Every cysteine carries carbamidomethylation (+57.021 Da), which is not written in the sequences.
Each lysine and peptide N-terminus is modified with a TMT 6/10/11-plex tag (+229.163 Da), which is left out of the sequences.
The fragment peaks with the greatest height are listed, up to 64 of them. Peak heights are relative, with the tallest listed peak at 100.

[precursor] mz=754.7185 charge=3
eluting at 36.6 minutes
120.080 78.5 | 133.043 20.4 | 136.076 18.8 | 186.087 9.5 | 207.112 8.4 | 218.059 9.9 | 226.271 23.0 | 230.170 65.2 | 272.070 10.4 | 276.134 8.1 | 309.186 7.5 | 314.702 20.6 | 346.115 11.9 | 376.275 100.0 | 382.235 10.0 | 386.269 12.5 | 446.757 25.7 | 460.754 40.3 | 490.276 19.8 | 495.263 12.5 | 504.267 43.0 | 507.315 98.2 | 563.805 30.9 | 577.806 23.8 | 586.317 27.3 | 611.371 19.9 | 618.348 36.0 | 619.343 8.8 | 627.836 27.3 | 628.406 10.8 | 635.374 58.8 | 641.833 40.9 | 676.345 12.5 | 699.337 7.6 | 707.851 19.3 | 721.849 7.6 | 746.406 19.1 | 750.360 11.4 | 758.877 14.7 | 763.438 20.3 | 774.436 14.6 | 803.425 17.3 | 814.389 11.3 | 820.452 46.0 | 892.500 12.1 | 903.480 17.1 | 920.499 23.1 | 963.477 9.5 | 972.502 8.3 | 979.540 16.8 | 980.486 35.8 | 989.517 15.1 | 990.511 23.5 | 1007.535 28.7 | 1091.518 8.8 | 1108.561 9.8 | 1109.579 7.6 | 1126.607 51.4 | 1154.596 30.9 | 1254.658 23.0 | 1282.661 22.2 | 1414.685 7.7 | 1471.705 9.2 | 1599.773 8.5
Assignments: 120.080 (imm(F)); 133.043 (imm(C(cam))); 136.076 (imm(Y)); 186.087 (int GQ); 218.059 (int CG); 230.170 (intact tag); 276.134 (int FQ); 314.702 (b3(2+)); 346.115 (int QCG); 376.275 (y1); 386.269 (b1); 460.754 (b5(2+)); 495.263 (b6-H2O(2+)); 504.267 (b6(2+)); 507.315 (y2); 577.806 (b7(2+)); 611.371 (b3-NH3); 618.348 (y3-NH3); 635.374 (y3); 641.833 (b8(2+)); 721.849 (b9(2+)); 746.406 (y4-NH3); 750.360 (b10(2+)); 763.438 (y4); 774.436 (b4-NH3); 803.425 (y5-NH3); 814.389 (b11(2+)); 820.452 (y5); 903.480 (b5-NH3); 920.499 (b5); 979.540 (a6); 980.486 (y6); 989.517 (b6-H2O); 990.511 (b6-NH3); 1007.535 (b6); 1091.518 (y7-NH3); 1126.607 (a7); 1154.596 (b7); 1254.658 (a8); 1282.661 (b8)
Interpretation: RLEYESFQCGQQMK (confident)
Elemental formula: C92[13C]8H158N24[15N]2O29S2; Error: -0.1 ppm; Explained intensity: 78%; Backbone bonds with an ion: 11 of 13; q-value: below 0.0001; Measured neutral mass: 2261.134 Da

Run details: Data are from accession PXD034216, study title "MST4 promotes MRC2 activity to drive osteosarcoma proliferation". Sample organism: Homo sapiens. The sample: strain: SaOS-2; material: osteosarcoma cells; tmt mix: MST4 overexpression and empty vector control, three replicates each. The sample was digested using trypsin. The instrument was Orbitrap Fusion, and the fragmentation method was HCD.